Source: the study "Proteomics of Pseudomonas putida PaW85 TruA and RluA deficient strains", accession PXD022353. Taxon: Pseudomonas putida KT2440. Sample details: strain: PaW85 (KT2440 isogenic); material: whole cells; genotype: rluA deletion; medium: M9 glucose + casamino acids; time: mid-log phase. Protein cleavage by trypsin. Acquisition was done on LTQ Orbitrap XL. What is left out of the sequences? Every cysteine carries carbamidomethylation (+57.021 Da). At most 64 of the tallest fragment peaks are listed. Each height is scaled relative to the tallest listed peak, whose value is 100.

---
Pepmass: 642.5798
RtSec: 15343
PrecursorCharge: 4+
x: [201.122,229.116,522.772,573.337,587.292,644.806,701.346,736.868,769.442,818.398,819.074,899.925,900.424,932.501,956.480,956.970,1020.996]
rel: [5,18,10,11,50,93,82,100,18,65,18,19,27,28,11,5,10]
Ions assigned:
y5	573.34
y9^2	522.77
y10^2 +E	587.29
y11^2 +D	644.81
y12^2 +L	701.35
y13^2 +A	736.87
y14^2 +Y	818.40
y15^2 +Y	899.93
y16^2 +I	956.48
y17^2 +E	1021.00
b2 +ID	229.12
b7	769.44
b8 +Y	932.50
a2	201.12
y15^2 M+1	900.42
ID: IDLGKEIYYALDEAERDGILDR (0.99)
Theoretical neutral mass: 2566.2915 Da
Mass error: -0.5 ppm
Protein: DNA topoisomerase 4 subunit B (parE, Q88DB2)
Position in protein: 533-554
Protein's organism: Pseudomonas putida
Measured neutral mass: 2566.290 Da
Order not fixed by the main ion series: I1-D2, L3-K5, A14-D17, G18-R22